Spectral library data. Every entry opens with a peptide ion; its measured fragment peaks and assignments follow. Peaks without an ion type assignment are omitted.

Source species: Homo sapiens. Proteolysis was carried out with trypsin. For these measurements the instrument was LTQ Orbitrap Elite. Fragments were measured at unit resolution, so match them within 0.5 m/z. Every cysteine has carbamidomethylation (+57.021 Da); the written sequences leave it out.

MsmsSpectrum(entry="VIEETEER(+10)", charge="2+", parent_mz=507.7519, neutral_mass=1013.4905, mz=[185.02, 458.64, 498.88, 499.65, 655.28, 673.34, 674.48, 802.40, 803.36, 812.50], intensity=[305, 397, 990, 1000, 67, 226, 102, 806, 412, 56], ann=["y1", "y7++", "p-H2O++", "p-NH3++", "y5-H2O", "y5", "y5 13C", "y6", "y6 13C", "b7-H2O"])
Confidence: confident, 99%

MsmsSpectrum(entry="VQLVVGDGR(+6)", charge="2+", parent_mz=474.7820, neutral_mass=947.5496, mz=[200.08, 211.06, 228.08, 238.10, 341.20, 353.20, 410.20, 440.25, 465.87, 509.27, 510.19, 522.28, 539.37, 540.32, 596.51, 608.38, 609.38, 711.42, 721.43, 722.42], intensity=[42, 111, 388, 53, 226, 30, 291, 250, 438, 382, 59, 38, 169, 29, 50, 362, 41, 32, 1000, 199], ann=["a2", "b2-NH3", "b2", "y2", "b3", "y3", "y4", "b4", "p-H2O++", "y5", "y5 13C", "b5-NH3", "b5", "b5 13C", "b6", "y6", "y6 13C", "b7", "y7", "y7 13C"])
Confidence: confident, 99%

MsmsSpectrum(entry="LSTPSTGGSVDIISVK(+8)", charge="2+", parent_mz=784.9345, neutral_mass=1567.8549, mz=[284.16, 567.42, 634.36, 676.09, 685.08, 775.50, 868.46, 982.71, 1083.64, 1115.42, 1153.54, 1170.62, 1267.70, 1268.85], intensity=[35, 35, 941, 1000, 414, 144, 35, 145, 62, 45, 44, 30, 149, 61], ann=["b3-H2O", "y5", "y13++", "y14-H2O++", "y14++", "p-H2O++", "y8", "y10", "y11", "b12", "y12-NH3", "y12", "y13", "y13 13C"])
Confidence: confident, 99%

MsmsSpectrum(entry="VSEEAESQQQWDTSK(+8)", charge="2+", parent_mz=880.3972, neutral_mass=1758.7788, mz=[343.25, 440.39, 458.17, 516.25, 614.01, 627.38, 644.28, 732.45, 772.56, 787.34, 830.88, 871.54, 900.63, 988.48, 1028.61, 1097.62, 1098.69, 1115.64, 1116.75, 1227.67, 1244.84, 1245.69, 1284.59, 1302.72, 1315.68, 1316.82, 1417.89, 1518.87, 1605.77], intensity=[159, 116, 319, 78, 69, 197, 515, 130, 443, 152, 412, 294, 399, 152, 141, 72, 112, 1000, 661, 95, 310, 153, 123, 186, 297, 195, 63, 78, 91], ann=["y3", "y4-H2O", "y4", "b5", "y10-H2O++", "b6-H2O or y5-NH3", "y5", "b7", "y6", "y13++", "y14++", "p-H2O++", "y7", "b9", "y8", "y9-H2O", "b10-H2O or y9-NH3", "y9", "y9 13C", "y10-NH3", "y10", "y10 13C", "b11-H2O", "b11", "y11", "y11 13C", "b12", "b13", "b14"])
Confidence: confident, 99%

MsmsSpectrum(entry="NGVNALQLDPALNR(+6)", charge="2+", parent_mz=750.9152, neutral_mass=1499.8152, mz=[385.06, 439.16, 456.11, 552.20, 569.25, 576.33, 691.33, 793.39, 804.55, 805.66, 925.44, 932.67, 1045.58, 1116.65, 1206.49, 1230.68, 1231.71], intensity=[73, 97, 143, 139, 168, 976, 781, 253, 819, 272, 551, 1000, 456, 163, 111, 338, 105], ann=["b4", "b5-NH3", "b5", "b6-NH3", "b6", "y5", "y6", "b8-NH3", "y7", "y7 13C", "b9", "y8", "y9", "y10", "b12", "y11", "y11 13C"])
Confidence: confident, 99%